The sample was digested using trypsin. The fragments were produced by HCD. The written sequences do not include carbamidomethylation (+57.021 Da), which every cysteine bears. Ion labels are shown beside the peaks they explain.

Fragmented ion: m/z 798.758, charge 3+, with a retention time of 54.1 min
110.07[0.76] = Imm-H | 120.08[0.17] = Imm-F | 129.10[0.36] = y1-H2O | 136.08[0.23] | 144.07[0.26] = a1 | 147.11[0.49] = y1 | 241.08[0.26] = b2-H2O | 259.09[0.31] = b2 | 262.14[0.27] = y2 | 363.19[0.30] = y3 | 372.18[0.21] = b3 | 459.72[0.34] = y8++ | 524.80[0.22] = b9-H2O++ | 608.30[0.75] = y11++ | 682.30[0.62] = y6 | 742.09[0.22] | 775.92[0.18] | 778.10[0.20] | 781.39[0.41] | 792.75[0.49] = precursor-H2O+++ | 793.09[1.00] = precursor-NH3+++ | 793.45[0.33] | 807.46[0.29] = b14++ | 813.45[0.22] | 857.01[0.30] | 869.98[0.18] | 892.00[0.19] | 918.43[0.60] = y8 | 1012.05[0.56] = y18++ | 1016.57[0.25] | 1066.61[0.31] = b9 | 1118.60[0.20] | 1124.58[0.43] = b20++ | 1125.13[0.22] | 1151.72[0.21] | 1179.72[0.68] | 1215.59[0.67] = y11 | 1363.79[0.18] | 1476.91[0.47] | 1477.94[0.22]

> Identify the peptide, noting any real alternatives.
[Acetyl]-ESILQRPLSLPSLHVFGDTDK
Certainty: 0.99

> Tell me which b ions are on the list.
b2, b3, b9, b14 and b20.

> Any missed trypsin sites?
It has none.

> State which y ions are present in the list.
y1, y2, y3, y6, y8, y11 and y18.

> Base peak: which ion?
The m/z 793.09 peak is precursor-NH3+++, meaning the whole peptide after loss of ammonia.